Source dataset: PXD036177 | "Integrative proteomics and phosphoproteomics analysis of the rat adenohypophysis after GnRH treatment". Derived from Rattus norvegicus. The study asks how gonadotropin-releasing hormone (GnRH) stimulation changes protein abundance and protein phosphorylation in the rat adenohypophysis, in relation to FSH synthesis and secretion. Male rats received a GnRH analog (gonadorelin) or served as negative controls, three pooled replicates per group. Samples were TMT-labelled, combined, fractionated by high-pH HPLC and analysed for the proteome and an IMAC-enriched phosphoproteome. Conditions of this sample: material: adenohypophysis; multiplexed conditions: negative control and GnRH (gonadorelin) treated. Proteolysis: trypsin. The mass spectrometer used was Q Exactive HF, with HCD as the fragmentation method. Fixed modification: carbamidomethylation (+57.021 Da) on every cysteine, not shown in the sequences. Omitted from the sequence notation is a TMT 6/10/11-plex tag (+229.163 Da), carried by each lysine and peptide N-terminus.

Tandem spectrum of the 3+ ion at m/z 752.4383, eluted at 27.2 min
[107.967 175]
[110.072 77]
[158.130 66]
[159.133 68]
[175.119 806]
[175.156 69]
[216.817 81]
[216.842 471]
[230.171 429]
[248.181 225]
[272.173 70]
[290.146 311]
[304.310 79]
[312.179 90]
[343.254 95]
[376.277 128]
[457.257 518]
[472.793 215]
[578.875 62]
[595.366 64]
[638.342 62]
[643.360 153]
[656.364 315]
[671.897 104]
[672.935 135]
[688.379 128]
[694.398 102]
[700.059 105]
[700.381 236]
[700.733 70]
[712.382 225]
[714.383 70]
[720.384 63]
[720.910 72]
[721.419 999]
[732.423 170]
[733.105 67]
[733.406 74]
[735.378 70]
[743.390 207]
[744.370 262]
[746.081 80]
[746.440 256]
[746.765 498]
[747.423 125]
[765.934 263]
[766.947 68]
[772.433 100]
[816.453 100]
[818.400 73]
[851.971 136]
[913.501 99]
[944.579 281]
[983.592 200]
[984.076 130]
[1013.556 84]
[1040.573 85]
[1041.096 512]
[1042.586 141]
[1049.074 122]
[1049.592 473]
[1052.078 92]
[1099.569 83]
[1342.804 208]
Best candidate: IKEDVLADKHEDR
Probability correct: 0.99
Also possible: none
Modifications: only the fixed ones; Precursor error: +1.8 ppm; Neutral mass: 2254.293 Da; Stretches of unproven order: K2-D4, V5-L6, A7-D8, K9-E11
Ion assignments: immonium H = 110.07, y1 = 175.12, whole tag = 230.17, y2 = 290.15, b1 = 343.25, y5++ = 457.26, b4++ = 472.79, b6++ = 578.88, y9++ = 656.36, b8++ = 671.90, precursor-H2O+++ = 746.44, precursor-NH3+++ = 746.77, y5 = 913.50, b4 = 944.58, b11++ = 983.59, b12++ = 1041.10, y7 = 1099.57, b8 = 1342.80